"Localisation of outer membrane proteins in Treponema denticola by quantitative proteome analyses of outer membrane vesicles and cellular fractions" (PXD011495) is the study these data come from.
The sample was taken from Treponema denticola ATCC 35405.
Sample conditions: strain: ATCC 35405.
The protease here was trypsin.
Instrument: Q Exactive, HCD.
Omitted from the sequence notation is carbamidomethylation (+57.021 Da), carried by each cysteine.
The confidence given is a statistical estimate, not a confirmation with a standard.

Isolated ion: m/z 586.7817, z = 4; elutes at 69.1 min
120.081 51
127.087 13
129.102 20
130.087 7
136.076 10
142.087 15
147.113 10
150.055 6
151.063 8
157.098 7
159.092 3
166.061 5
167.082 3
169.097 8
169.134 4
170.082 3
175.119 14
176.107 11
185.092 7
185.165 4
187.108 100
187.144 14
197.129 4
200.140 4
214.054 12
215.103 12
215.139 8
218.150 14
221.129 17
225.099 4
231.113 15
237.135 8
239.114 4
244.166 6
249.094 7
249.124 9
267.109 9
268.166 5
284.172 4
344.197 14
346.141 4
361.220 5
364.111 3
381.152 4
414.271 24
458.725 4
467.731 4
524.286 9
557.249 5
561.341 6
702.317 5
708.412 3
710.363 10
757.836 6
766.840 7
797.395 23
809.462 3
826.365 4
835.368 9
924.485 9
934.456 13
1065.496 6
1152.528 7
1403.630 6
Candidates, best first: {"DVFTLVHEGGHSMHSWYSVR": 0.99}
Mods: none; Calculated mass: 2343.0855 Da; Error: +5.2 ppm; Intensity explained: 64%; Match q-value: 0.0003; Protein match: Oligopeptidase F (pepF, Q73JD6); Protein positions: 410-429; Protein's organism: Treponema denticola; Neutral mass: 2343.098 Da
Peaks accounted for:
- imm F, 120.081
- imm Y, 136.076
- imm W, 159.092
- y1, 175.119
- a2, 187.108
- TL-CO internal, 187.144
- TL-H2O internal, 197.129
- b2, 215.103
- TL internal, 215.139
- FT-CO internal, 221.129
- HS internal, 225.099
- FT-H2O internal, 231.113
- VH internal, 237.135
- HE-CO internal, 239.114
- FT internal, 249.124
- HE internal, 267.109
- y3-NH3, 344.197
- y3, 361.220
- HEGG internal, 381.152
- y7-H2O++, 458.725
- y7++, 467.731
- y4, 524.286
- y14+++, 557.249
- y12++, 702.317
- y5, 710.363
- y13-H2O++, 757.836
- y13++, 766.840
- y6, 797.395
- y14-H2O++, 826.365
- y14++, 835.368
- y7, 934.456
- y8, 1065.496
- y9, 1152.528
- y12, 1403.630